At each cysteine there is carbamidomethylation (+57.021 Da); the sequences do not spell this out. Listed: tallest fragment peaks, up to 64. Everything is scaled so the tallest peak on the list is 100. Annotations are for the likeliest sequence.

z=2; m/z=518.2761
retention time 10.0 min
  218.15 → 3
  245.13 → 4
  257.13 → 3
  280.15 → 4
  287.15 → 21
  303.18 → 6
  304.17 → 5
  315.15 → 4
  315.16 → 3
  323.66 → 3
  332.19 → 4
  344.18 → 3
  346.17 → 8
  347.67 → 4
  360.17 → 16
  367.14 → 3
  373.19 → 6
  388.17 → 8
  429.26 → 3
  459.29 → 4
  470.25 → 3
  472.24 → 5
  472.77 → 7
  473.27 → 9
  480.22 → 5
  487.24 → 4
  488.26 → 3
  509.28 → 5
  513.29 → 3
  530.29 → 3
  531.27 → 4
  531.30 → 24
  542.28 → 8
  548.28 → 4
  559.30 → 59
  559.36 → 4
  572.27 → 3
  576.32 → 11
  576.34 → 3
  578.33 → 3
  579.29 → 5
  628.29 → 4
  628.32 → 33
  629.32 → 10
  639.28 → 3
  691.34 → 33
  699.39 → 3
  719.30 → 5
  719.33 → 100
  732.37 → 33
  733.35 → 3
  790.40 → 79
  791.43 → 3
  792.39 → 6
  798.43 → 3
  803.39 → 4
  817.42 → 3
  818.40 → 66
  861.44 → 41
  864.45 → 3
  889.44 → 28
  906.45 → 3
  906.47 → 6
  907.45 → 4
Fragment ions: {"y2": 218.15, "y5": 548.28, "y7": 732.37, "b2": 304.17, "b4": 488.26, "b5": 559.30, "b5^2+": 280.15, "b6": 719.33, "b6^2+": 360.17, "b7": 818.40, "b8": 889.44, "b2-17": 287.15, "b4-18": 470.25, "b5-17": 542.28, "a5": 531.30, "a6": 691.34, "a7": 790.40, "a8": 861.44}
Candidates, best first: {"FRPSACVAK": 0.98}
Molecular formula: C45H74N14O12S
Calculated mass: 1034.5331 Da
Explained intensity: 69%
Backbone bonds with an ion: 6 of 8
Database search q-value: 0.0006
Observed mass: 1034.538 Da

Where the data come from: The sample was taken from Adineta vaga. Conditions of this sample: material: whole animal soluble protein extract. Proteolysis was carried out with trypsin. Mass spectrometer: timsTOF Pro.